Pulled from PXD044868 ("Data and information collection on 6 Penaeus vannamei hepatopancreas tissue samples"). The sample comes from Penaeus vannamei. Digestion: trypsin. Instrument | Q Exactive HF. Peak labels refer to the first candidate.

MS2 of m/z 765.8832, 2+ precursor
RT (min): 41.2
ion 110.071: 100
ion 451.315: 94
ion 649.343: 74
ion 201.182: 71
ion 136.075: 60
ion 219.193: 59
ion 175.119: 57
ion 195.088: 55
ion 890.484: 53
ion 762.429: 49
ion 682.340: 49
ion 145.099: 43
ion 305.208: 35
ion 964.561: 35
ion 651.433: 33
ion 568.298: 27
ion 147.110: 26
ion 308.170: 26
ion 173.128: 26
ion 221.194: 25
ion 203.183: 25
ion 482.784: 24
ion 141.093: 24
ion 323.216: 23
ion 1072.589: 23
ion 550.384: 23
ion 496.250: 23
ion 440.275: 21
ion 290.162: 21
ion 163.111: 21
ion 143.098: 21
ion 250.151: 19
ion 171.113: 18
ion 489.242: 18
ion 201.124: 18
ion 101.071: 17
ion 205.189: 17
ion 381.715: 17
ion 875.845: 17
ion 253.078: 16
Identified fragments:
175.119 → y1
496.250 → y4
195.088 → b2
308.170 → b3
290.162 → b3-H2O
110.071 → imm H
136.075 → imm Y
Hits:
1. HGIVDIIGDDTYGR [50%]
Measured neutral mass: 1529.752 Da